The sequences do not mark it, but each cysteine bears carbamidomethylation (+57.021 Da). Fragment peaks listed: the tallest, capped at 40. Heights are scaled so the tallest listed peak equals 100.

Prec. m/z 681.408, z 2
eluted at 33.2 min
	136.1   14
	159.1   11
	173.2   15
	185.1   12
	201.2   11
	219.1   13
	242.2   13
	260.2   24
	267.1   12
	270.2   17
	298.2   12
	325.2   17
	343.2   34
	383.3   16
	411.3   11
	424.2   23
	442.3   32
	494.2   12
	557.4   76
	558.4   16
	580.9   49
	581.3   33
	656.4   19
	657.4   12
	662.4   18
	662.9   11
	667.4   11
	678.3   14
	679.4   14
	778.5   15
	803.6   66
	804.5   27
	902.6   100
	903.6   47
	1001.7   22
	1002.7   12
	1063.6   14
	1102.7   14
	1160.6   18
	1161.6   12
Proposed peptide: TGTTVVFVPTVIK
P(correct): 0.99
Elemental formula: C64H108N14O18 | Calculated monoisotopic mass: 1360.7966 Da | Explained intensity: 56% | From protein: Radical SAM domain protein (Nmar_0115, A9A154) | Location: 253-265
Annotation: 159.1 is b2; 242.2 is b3-H2O; 260.2 is b3 or y2; 343.2 is b4-H2O; 442.3 is b5-H2O; 557.4 is y5; 558.4 is y5 M+1; 656.4 is y6; 803.6 is y7; 804.5 is y7 M+1; 902.6 is y8; 903.6 is y8 M+1; 1001.7 is y9; 1002.7 is y9 M+1; 1102.7 is y10

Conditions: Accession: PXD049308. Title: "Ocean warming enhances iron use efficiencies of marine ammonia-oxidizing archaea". The sample is from Nitrosopumilus maritimus SCM1. Mid-exponential cells; proteins extracted by modified bead-beating method, trypsin digested; LC-MS/MS on Dionex nanoLC coupled to Thermo Orbitrap Fusion. Sample details: strain: SCM1; material: whole cells; medium: trace metal clean medium with 1 mM ammonia. For digestion, trypsin was used. Instrument | Orbitrap Fusion. Fragment tolerance: 0.5 m/z.